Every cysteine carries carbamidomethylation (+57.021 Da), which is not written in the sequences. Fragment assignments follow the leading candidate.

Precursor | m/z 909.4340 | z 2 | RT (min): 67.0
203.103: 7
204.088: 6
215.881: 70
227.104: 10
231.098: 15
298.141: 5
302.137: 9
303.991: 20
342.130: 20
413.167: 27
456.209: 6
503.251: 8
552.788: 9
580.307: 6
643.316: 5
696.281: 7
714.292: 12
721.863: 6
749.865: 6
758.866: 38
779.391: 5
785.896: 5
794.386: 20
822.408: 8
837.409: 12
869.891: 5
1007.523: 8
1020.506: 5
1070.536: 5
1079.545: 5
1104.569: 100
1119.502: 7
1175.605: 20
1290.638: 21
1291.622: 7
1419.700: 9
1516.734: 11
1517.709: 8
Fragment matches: 580.31 = y4+ | 837.41 = y6+ | 1007.52 = y8+ | 1104.57 = y9+ | 552.79 = y9++ | 1175.61 = y10+ | 1290.64 = y11+ | 1419.70 = y12+ | 1516.73 = y13+ | 758.87 = y13++ | 794.39 = y14++ | 231.10 = b2+ | 302.14 = b3+ | 714.29 = b7+ | 749.87 = y13-H2O++ | 696.28 = b7-H2O+ | 203.10 = a2+ | 227.10 = int PE | 298.14 = int EAP | 342.13 = int PED | 413.17 = int APED
Sequences that fit:
1. TEAPEDAPGIQELYER: very strong
PTMs: none
Molecular formula: C78H120N20O30
Backbone bonds with an ion: 9 of 15
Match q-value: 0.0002

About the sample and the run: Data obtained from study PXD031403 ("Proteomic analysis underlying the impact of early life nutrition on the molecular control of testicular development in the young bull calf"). The sample was obtained from Bos taurus. Recorded for this sample: material: testes parenchyma. Proteins were subjected to digestion with trypsin. Run on Q Exactive, fragmented with HCD.